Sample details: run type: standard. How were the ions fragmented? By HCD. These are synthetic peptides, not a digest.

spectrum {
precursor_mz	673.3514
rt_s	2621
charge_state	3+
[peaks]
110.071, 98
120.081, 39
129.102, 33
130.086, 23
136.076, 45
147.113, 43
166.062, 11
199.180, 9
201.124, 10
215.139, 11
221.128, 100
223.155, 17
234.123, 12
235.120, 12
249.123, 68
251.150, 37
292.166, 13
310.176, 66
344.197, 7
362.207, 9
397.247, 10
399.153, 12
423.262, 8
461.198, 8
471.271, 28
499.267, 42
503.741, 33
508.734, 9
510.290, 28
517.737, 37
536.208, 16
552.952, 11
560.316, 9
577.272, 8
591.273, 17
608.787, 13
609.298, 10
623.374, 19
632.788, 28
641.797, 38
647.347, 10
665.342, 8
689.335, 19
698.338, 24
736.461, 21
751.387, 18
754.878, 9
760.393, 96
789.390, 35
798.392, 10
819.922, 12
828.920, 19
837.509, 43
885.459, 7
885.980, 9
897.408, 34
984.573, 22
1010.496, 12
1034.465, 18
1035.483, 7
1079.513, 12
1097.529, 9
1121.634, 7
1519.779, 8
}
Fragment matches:
y1 +K: 147.113
y2 +Y: 310.176
y3 +I: 423.262
y4 +S: 510.290
y5 +I: 623.374
y6 +L: 736.461
y7 +T: 837.509
y8 +F: 984.573
y9 +H: 1121.634
y11++ +GD: 647.347
y13 +PE: 1519.779
y13++: 760.393
y14++ +H: 828.920
y14+++: 552.952
y15++ +L: 885.459
b2 +TF: 249.123
b3 +L: 362.207
b4 +H: 499.267
b8: 897.408
b9 +H: 1034.465
b9++: 517.737
b10++ +F: 591.273
b11++ +T: 641.797
b12++ +L: 698.338
b13++ +I: 754.878
b14++ +S: 798.392
y1-H2O: 129.102
y1-NH3: 130.086
y2-H2O: 292.166
y13-H2O++: 751.387
y14-H2O++: 819.922
b3-H2O: 344.197
b9-H2O++: 508.734
b11-H2O++: 632.788
b12-H2O++: 689.335
b14-H2O++: 789.390
a2: 221.128
a4: 471.271
int(IS): 201.124
int(TL): 215.139
int(LH-CO): 223.155
int(HP): 235.120
int(LH): 251.150
int(PEGD): 399.153
int(PEGDH): 536.208
imm(H): 110.071
imm(F): 120.081
imm(Y): 136.076
Proposed peptide: TFLHPEGDHFTLISIYK
Match confidence: 0.99
PTMs: none | Chemical formula: C96H140N22O26 | Monoisotopic mass: 2017.0309 Da | Bonds covered: 13 of 16 | Neutral mass: 2017.032 Da | Residues whose order the peaks leave open: T1-F2, P5-E6, G7-D8